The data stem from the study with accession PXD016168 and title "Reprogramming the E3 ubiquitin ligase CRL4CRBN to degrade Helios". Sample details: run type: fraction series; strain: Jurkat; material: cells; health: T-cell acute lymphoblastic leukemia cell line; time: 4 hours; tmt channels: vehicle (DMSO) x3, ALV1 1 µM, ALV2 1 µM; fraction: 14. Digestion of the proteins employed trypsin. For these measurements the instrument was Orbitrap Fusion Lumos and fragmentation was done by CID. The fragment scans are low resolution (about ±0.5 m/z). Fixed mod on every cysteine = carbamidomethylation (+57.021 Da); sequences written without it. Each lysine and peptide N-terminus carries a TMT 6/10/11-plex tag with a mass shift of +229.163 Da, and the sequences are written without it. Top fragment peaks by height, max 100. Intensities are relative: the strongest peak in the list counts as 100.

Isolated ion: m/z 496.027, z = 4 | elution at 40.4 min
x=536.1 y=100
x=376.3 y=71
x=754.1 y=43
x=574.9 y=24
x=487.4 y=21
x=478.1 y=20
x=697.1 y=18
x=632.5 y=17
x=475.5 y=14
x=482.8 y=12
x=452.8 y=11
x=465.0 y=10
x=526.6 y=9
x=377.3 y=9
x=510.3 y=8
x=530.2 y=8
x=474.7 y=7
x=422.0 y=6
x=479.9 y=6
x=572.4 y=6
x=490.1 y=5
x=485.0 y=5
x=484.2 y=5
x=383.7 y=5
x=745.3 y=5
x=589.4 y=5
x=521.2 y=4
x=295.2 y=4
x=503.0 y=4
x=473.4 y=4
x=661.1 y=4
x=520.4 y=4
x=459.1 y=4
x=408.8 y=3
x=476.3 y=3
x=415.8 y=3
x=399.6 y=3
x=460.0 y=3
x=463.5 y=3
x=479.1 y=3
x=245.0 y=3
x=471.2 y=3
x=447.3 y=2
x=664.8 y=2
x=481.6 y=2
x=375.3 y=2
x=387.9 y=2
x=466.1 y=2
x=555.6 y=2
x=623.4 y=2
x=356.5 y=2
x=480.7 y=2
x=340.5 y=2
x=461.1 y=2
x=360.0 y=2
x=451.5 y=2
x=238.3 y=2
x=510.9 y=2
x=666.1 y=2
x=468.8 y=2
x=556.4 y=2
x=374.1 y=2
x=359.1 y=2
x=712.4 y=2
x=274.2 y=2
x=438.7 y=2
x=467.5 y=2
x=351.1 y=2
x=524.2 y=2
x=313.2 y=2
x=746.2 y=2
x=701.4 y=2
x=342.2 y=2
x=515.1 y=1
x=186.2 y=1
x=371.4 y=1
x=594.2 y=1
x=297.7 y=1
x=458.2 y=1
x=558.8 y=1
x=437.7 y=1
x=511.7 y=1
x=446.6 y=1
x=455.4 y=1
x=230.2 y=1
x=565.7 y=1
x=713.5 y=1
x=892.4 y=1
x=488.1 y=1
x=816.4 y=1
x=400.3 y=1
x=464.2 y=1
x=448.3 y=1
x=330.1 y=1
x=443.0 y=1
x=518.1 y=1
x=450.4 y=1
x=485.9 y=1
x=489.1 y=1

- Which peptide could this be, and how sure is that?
  M(ox)LGKDEDENVK
Est. probability: 0.99

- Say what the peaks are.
  y1	376.3
y2	475.5
y3	589.4
y10 3+	536.1
b4 2+	452.8
b6 2+	574.9
b7 2+	632.5
b8 2+	697.1
b9 2+	754.1
y3-NH3	572.4
y2 M+1	476.3

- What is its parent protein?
  Nucleolar protein 14 (NOP14, P78316), residues 297 to 307.

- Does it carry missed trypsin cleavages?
  Missed after K4; count 1.

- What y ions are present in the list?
  y1, y2, y3 and y10.